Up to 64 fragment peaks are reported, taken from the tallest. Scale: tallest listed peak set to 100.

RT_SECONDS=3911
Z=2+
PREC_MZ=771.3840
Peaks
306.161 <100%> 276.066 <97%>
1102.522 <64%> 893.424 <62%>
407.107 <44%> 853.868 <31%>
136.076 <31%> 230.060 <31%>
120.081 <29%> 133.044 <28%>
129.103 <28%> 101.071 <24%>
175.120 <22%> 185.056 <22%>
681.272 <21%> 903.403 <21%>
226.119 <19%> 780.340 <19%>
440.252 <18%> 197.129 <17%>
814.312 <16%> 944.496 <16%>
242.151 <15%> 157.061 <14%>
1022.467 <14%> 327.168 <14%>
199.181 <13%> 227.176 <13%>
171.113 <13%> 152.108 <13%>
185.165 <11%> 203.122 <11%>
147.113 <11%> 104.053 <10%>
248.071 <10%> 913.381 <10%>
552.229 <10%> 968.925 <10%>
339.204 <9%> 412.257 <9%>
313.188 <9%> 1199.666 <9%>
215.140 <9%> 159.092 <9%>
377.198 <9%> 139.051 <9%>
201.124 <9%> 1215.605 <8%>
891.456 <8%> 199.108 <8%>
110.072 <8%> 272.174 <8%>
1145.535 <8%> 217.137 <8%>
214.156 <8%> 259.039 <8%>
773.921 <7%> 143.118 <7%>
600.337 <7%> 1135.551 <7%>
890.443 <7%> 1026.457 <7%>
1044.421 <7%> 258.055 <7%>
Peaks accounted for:
175.120  y1 +R
306.161  y2 +M
377.198  y3 +A
890.443  y8
1102.522  y10 +PD
1215.605  y11 +L
199.108  b2 +TP
327.168  b3 +Q
440.252  b4 +L
171.113  a2
412.257  a4
339.204  int. PQL
101.071  Imm-Q
104.053  Imm-M
Best match: TPQLPDDLLGDAMR (high)
Precursor mass error: -1.4 ppm | Explained intensity: 27% | Bond coverage: 7 of 13 | Measured neutral mass: 1540.753 Da

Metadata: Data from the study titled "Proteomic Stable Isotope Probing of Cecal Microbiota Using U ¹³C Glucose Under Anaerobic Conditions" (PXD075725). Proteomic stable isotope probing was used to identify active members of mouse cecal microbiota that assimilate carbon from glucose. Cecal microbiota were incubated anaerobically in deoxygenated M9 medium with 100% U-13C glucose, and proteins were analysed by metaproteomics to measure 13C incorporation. Cleavage enzyme: trypsin. MS2 spectra: HCD, acquired on Orbitrap Fusion Lumos.